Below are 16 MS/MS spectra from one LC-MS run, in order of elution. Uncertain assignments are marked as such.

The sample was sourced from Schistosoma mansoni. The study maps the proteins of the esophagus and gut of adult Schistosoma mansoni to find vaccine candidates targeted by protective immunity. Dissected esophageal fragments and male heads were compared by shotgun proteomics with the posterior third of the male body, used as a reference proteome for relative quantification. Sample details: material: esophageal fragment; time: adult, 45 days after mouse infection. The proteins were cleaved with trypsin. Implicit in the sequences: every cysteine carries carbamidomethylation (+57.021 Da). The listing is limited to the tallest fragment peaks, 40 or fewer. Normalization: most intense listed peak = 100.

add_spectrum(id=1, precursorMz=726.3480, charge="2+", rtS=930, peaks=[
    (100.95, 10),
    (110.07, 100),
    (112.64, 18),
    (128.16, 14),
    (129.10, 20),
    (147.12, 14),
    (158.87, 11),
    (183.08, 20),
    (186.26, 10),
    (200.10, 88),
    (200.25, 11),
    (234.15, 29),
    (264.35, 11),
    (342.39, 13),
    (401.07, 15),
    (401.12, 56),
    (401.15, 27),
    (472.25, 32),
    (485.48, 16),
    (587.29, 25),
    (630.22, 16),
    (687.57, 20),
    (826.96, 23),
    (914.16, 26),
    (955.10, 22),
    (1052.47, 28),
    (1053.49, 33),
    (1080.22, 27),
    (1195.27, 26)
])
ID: AQLSHNDVDTHSK
How sure: good, 90%
Calculated monoisotopic mass: 1450.6801 Da
Cleavages seen: 4 of 12
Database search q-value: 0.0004
Ions assigned: 234.15 is y2, 472.25 is y4, 1052.47 is y9, 200.10 is b2, 129.10 is y1-H2O, 183.08 is b2-NH3, 110.07 is imm(H), 1053.49 is y9 M+1

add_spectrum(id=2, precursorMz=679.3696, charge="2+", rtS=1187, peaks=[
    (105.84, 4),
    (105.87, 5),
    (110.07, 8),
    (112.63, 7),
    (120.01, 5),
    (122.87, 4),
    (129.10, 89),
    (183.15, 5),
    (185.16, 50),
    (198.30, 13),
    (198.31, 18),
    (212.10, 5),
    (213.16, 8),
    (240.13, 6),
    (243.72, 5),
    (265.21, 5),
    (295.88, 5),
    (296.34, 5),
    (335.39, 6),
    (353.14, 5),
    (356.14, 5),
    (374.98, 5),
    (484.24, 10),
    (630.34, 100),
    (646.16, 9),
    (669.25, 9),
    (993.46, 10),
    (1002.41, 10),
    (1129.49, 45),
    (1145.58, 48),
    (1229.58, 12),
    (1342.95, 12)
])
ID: IVSSNQVPEEKK
How sure: tentative, 60%
Ions assigned: 630.34 is y5, 1145.58 is y10, 213.16 is b2, 129.10 is y1-H2O, 484.24 is b5-NH3, 185.16 is a2, 356.14 is internal PEE

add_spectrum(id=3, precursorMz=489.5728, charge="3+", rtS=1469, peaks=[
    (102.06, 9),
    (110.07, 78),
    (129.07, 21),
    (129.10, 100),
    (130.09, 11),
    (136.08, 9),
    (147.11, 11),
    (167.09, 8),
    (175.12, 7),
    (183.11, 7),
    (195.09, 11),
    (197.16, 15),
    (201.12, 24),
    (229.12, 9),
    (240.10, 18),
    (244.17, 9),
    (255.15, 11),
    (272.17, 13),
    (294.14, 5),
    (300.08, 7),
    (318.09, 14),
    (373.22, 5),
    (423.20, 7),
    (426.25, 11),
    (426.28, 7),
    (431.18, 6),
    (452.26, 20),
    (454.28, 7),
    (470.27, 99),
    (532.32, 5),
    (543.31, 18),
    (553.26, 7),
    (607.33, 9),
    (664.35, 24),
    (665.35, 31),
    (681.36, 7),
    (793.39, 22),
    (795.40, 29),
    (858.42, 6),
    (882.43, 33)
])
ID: EQVDISNKENYK
How sure: good, 90%
Calculated monoisotopic mass: 1465.7049 Da
Cleavages seen: 5 of 11
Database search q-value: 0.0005
Ions assigned: 147.11 is y1, 553.26 is y4, 681.36 is y5, 795.40 is y6, 882.43 is y7, 129.10 is y1-H2O, 130.09 is y1-NH3, 240.10 is b2-H2O, 102.06 is a1, 136.08 is imm(Y)
Probable co-eluting peptide: KIDSDLEGHPTPR (3+, m/z 488.92): 175.12 is y1, 272.17 is y2, 373.22 is y3, 470.27 is y4, 607.33 is y5, 664.35 is y6, 793.39 is y7, 858.42 is b8

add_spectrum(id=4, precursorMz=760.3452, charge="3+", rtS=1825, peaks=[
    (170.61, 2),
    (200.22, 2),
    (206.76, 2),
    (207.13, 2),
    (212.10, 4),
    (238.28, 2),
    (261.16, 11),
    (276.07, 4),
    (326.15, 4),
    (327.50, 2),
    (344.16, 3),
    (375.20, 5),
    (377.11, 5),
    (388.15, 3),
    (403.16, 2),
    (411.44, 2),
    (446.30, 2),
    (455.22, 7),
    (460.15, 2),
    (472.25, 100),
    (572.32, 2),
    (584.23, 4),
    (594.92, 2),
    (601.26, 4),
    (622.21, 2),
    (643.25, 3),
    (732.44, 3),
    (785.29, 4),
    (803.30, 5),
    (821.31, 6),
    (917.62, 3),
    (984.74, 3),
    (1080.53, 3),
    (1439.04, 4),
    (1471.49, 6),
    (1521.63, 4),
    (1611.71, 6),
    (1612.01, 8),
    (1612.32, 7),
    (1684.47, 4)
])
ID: CDTTSGAGAVSGQDNVSTVPNNK
How sure: good, 90%
Calculated monoisotopic mass: 2278.0132 Da
Cleavages seen: 7 of 22
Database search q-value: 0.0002
Organism: Schistosoma mansoni
Ions assigned: 261.16 is y2, 375.20 is y3, 472.25 is y4, 276.07 is b2, 377.11 is b3, 622.21 is b6, 821.31 is b9, 455.22 is y4-NH3, 460.15 is b4-H2O, 803.30 is b9-H2O, 212.10 is internal PN, 326.15 is internal PNN, 388.15 is internal SGQD

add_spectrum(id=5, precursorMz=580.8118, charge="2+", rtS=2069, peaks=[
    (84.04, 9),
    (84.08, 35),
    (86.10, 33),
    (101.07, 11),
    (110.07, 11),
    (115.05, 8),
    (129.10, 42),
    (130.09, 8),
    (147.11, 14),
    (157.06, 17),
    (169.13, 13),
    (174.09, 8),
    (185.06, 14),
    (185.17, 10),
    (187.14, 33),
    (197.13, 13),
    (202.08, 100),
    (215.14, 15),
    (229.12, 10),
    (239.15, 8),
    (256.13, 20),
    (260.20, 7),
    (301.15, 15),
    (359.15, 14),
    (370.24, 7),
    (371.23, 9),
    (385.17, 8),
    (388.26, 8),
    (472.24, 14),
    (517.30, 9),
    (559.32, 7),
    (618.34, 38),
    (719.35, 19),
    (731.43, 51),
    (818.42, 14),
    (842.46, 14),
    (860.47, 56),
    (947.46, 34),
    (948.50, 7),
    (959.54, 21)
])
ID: SNVELTEQIK
How sure: firm, 99%
Calculated monoisotopic mass: 1159.6085 Da
Cleavages seen: 8 of 9
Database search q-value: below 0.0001
Ions assigned: 147.11 is y1, 260.20 is y2, 388.26 is y3, 517.30 is y4, 618.34 is y5, 731.43 is y6, 860.47 is y7, 959.54 is y8, 202.08 is b2, 301.15 is b3, 129.10 is y1-H2O, 130.09 is y1-NH3, 370.24 is y3-H2O, 371.23 is y3-NH3, 842.46 is y7-H2O, 185.06 is b2-NH3, 174.09 is a2, 187.14 is internal LT-CO, 197.13 is internal LT-H2O, 215.14 is internal LT, 229.12 is internal VE, 359.15 is internal TEQ, 472.24 is internal LTEQ, 84.04 is imm(E-H2O), 84.08 is imm(K-NH3), 86.10 is imm(L/I), 101.07 is imm(Q)

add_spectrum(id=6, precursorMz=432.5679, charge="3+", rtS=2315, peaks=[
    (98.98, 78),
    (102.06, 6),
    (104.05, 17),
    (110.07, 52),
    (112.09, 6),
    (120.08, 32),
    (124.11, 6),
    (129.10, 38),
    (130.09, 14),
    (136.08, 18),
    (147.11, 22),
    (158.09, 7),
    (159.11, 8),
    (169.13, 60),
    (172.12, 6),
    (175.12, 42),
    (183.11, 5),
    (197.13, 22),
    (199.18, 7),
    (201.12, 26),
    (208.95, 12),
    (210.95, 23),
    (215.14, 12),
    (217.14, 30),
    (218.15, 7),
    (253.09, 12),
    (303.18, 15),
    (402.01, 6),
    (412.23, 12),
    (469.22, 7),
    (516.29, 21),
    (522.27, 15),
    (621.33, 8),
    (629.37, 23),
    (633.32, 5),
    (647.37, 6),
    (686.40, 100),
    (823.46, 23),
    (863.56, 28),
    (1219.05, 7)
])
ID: LMLDHGINVQR
How sure: firm, 99%
Calculated monoisotopic mass: 1294.6816 Da
Cleavages seen: 6 of 10
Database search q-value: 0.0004
Organism: Schistosoma mansoni
Ions assigned: 175.12 is y1, 303.18 is y2, 516.29 is y4, 629.37 is y5, 686.40 is y6, 823.46 is y7, 412.23 is y7^2, 158.09 is y1-NH3, 217.14 is a2, 253.09 is internal DH, 104.05 is imm(M), 110.07 is imm(H), 112.09 is imm(R-NH3)

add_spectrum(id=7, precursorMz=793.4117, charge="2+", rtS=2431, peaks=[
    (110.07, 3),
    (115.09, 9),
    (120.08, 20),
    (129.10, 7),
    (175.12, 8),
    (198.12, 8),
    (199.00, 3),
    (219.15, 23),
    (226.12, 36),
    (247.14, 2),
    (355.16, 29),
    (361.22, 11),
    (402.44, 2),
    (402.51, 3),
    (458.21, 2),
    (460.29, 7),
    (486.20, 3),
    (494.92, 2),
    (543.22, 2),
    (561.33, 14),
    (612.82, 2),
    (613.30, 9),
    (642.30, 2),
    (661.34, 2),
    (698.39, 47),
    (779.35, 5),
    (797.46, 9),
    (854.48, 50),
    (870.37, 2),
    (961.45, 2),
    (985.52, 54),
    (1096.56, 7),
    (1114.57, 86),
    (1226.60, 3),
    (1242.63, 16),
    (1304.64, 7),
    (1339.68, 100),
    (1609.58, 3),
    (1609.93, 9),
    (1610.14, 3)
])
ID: FVPQEMGVHTVSVR
How sure: firm, 99%
Calculated monoisotopic mass: 1584.8082 Da
Cleavages seen: 11 of 13
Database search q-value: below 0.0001
Ions assigned: 175.12 is y1, 361.22 is y3, 460.29 is y4, 561.33 is y5, 698.39 is y6, 797.46 is y7, 854.48 is y8, 985.52 is y9, 1114.57 is y10, 1242.63 is y11, 1339.68 is y12, 247.14 is b2, 613.30 is b11^2, 1096.56 is y10-H2O, 612.82 is y11-H2O^2, 661.34 is y12-H2O^2, 219.15 is a2, 198.12 is internal PQ-CO, 226.12 is internal PQ, 355.16 is internal PQE, 486.20 is internal PQEM, 543.22 is internal PQEMG, 110.07 is imm(H), 120.08 is imm(F)

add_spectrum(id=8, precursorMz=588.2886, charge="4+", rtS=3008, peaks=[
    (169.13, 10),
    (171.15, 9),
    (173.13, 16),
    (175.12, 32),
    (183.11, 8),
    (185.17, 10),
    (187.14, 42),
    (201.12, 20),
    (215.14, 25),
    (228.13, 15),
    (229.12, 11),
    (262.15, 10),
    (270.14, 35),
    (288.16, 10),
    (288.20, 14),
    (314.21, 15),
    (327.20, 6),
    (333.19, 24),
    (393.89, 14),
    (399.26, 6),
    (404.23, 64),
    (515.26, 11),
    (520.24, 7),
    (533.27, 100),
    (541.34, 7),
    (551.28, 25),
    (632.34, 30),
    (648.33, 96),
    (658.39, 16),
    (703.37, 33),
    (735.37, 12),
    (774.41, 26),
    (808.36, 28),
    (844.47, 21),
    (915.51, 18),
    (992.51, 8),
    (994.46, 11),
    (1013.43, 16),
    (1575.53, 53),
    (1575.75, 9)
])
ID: SSLYGPTEM(ox)AHTTAIAAVEAASR
How sure: good, 90%
Calculated monoisotopic mass: 2349.1271 Da
Cleavages seen: 9 of 22
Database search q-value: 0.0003
Organism: Schistosoma mansoni
Ions assigned: 175.12 is y1, 262.15 is y2, 333.19 is y3, 404.23 is y4, 533.27 is y5, 632.34 is y6, 703.37 is y7, 774.41 is y8, 288.16 is b3, 515.26 is y5-H2O, 270.14 is b3-H2O, 173.13 is internal SL-CO, 183.11 is internal SL-H2O, 201.12 is internal SL, 229.12 is internal VE, 327.20 is internal AIAA

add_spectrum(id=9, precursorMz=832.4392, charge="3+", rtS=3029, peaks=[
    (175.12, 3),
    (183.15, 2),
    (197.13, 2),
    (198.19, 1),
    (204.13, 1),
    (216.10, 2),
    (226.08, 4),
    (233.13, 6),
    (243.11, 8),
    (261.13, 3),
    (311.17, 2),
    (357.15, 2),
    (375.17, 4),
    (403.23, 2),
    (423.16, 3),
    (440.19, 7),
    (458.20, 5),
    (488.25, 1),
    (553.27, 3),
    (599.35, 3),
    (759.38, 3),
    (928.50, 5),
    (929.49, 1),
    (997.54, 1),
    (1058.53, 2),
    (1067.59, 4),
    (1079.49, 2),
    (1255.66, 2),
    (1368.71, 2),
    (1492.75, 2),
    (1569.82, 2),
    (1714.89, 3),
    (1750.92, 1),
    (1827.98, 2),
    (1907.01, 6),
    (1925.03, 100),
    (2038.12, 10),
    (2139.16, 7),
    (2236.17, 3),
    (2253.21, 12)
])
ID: NQNTIPIQSNITSRPLATNAWR
How sure: good, 90%
Calculated monoisotopic mass: 2494.3041 Da
Cleavages seen: 8 of 21
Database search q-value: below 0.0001
Organism: Schistosoma mansoni
Ions assigned: 175.12 is y1, 928.50 is y8, 1714.89 is y15, 1827.98 is y16, 1925.03 is y17, 2038.12 is y18, 2139.16 is y19, 2253.21 is y20, 243.11 is b2, 357.15 is b3, 458.20 is b4, 1255.66 is y11-NH3, 1569.82 is y14-NH3, 1907.01 is y17-H2O, 2236.17 is y20-NH3, 226.08 is b2-NH3, 440.19 is b4-H2O, 553.27 is b5-H2O, 216.10 is internal NT

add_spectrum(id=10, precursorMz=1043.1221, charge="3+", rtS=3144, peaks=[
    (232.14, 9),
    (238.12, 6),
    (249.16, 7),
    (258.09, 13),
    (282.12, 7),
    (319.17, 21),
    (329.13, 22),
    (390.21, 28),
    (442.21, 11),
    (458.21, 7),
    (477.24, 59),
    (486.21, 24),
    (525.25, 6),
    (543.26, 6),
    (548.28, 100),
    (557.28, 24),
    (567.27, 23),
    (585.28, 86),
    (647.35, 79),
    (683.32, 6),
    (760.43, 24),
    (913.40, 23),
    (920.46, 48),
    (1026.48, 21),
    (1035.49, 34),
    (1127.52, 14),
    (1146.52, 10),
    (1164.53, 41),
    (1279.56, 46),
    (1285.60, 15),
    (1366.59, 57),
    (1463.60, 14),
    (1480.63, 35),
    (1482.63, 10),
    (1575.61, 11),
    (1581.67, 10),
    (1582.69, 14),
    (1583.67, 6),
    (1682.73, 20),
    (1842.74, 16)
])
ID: GHSGFVPCALTSACTTNSDEDCIVASASGR
How sure: firm, 99%
Calculated monoisotopic mass: 3126.3441 Da
Cleavages seen: 22 of 29
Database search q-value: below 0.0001
Ions assigned: 232.14 is y2, 319.17 is y3, 390.21 is y4, 477.24 is y5, 548.28 is y6, 647.35 is y7, 760.43 is y8, 920.46 is y9, 1035.49 is y10, 1164.53 is y11, 1279.56 is y12, 1366.59 is y13, 1480.63 is y14, 1581.67 is y15, 1682.73 is y16, 1842.74 is y17, 282.12 is b3, 486.21 is b5, 585.28 is b6, 913.40 is b9, 1026.48 is b10, 1127.52 is b11, 1285.60 is b13, 1146.52 is y11-H2O, 1463.60 is y14-NH3, 567.27 is b6-H2O, 458.21 is a5, 557.28 is a6, 258.09 is internal PC, 329.13 is internal PCA, 442.21 is internal PCAL, 543.26 is internal PCALT, 1582.69 is y15 M+1

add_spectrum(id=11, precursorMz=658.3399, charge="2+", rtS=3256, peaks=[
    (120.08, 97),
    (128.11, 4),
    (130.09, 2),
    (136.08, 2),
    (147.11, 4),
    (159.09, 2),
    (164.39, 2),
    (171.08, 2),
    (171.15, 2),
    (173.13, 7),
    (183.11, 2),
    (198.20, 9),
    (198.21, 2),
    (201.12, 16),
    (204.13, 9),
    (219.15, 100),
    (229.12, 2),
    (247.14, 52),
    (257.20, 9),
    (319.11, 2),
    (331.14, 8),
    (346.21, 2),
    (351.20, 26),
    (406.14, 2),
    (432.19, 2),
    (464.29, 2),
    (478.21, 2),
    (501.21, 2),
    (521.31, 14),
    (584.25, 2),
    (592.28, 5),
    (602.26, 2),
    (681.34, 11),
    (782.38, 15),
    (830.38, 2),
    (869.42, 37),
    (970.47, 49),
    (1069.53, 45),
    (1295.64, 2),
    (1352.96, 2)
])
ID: FVVTSTCGLFGK
How sure: firm, 99%
Calculated monoisotopic mass: 1314.6642 Da
Cleavages seen: 10 of 11
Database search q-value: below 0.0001
Organism: Schistosoma mansoni
Ions assigned: 147.11 is y1, 204.13 is y2, 351.20 is y3, 464.29 is y4, 521.31 is y5, 681.34 is y6, 782.38 is y7, 869.42 is y8, 970.47 is y9, 1069.53 is y10, 247.14 is b2, 346.21 is b3, 130.09 is y1-NH3, 219.15 is a2, 173.13 is internal VT-CO, 183.11 is internal VT-H2O, 201.12 is internal VT, 319.11 is internal TCG, 331.14 is internal CGL, 406.14 is internal STCG, 432.19 is internal TCGL, 478.21 is internal CGLF, 120.08 is imm(F)

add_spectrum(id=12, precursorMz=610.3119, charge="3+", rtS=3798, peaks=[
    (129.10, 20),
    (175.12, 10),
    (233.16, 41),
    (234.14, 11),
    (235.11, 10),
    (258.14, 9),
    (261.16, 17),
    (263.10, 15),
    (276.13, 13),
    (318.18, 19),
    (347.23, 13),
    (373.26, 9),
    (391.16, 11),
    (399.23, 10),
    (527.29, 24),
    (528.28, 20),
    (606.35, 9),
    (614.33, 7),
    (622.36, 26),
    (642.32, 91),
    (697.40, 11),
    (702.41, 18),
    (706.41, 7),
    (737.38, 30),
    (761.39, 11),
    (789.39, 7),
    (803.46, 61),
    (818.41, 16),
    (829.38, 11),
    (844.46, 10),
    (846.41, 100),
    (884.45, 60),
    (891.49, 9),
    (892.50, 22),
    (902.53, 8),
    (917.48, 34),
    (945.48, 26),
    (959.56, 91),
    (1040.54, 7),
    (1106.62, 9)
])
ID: RIEENFGVFDFQLSK
How sure: firm, 99%
Calculated monoisotopic mass: 1827.9155 Da
Cleavages seen: 10 of 14
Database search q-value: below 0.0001
Organism: Schistosoma mansoni
Ions assigned: 234.14 is y2, 347.23 is y3, 622.36 is y5, 737.38 is y6, 884.45 is y7, 1040.54 is y9, 399.23 is b3, 528.28 is b4, 642.32 is b5, 789.39 is b6, 846.41 is b7, 945.48 is b8, 129.10 is y1-H2O, 829.38 is b7-NH3, 614.33 is a5, 761.39 is a6, 818.41 is a7, 917.48 is a8, 235.11 is internal FD-CO, 263.10 is internal FD, 276.13 is internal FQ, 391.16 is internal ENF
Probable co-eluting peptide: LFGVTTLDVVR (2+, m/z 610.36): 175.12 is y1, 261.16 is b2, 318.18 is b3, 373.26 is y3, 702.41 is y6, 803.46 is y7, 902.53 is y8, 959.56 is y9, 1106.62 is y10

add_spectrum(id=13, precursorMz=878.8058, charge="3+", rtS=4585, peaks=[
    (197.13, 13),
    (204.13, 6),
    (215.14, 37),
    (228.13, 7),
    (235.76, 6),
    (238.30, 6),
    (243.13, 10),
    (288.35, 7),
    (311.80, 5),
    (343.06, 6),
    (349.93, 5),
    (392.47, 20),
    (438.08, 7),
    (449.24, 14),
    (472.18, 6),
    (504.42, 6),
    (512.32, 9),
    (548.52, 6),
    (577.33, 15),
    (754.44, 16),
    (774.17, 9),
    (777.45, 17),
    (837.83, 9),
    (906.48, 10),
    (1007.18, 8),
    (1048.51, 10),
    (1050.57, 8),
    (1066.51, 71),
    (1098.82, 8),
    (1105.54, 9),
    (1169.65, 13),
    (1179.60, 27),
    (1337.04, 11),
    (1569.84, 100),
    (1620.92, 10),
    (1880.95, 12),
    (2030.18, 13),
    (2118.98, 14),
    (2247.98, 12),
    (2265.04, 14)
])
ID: EILNGKVPVLFNMICESLKGSTGK
How sure: good, 90%
Calculated monoisotopic mass: 2633.3921 Da
Cleavages seen: 9 of 23
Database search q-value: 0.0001
Ions assigned: 204.13 is y2, 449.24 is y5, 577.33 is y6, 777.45 is y8, 906.48 is y9, 1066.51 is y10, 1179.60 is y11, 1880.95 is y17, 243.13 is b2, 754.44 is b7, 1048.51 is y10-H2O, 215.14 is a2, 197.13 is internal VP, 228.13 is internal LN

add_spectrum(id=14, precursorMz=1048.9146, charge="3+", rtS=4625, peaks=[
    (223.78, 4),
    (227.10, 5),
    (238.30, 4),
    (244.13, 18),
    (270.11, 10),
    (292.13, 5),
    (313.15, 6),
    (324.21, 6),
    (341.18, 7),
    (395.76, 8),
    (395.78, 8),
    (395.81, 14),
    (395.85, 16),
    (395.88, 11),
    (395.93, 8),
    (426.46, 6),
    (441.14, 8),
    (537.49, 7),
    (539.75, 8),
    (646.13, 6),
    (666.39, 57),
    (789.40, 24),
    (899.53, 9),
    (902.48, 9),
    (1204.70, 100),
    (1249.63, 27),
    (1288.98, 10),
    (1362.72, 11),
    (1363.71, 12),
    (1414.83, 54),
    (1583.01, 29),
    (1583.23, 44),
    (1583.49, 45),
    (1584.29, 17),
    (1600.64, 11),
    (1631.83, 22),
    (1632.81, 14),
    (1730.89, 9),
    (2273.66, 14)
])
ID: LIWYYRQPEIPGDVPIPSQLLPISPPR
How sure: tentative, 60%
Ions assigned: 666.39 is y6, 1204.70 is y11, 1414.83 is y13, 1249.63 is b9, 1362.72 is b10, 1631.83 is b13, 1730.89 is b14, 227.10 is internal PE, 270.11 is internal PGD, 313.15 is internal PSQ

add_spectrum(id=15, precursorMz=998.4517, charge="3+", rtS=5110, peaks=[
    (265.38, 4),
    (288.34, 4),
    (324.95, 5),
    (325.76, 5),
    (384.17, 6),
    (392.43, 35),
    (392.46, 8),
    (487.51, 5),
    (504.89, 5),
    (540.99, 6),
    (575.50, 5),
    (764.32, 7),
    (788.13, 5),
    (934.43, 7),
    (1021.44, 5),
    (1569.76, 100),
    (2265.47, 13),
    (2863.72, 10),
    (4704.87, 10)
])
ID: (pyro)-QNWEDLIHHNMESLLESAVCVNEDK
How sure: tentative, 60%
Ions assigned: 764.32 is y6, 934.43 is y8, 1021.44 is b17-H2O^2, 384.17 is a3

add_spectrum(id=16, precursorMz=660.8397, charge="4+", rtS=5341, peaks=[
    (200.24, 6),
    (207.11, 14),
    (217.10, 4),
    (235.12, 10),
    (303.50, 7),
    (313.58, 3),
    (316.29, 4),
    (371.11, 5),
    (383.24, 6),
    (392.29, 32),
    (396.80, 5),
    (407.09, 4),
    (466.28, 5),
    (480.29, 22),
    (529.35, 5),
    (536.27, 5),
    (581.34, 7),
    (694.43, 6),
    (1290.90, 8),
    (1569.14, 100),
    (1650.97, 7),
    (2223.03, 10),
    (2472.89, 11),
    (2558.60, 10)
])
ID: FSLDAFSDFLNKFEDGLLTPHVK
How sure: tentative, 60%
Ions assigned: 383.24 is y3, 480.29 is y4, 581.34 is y5, 694.43 is y6, 217.10 is b2-H2O, 207.11 is a2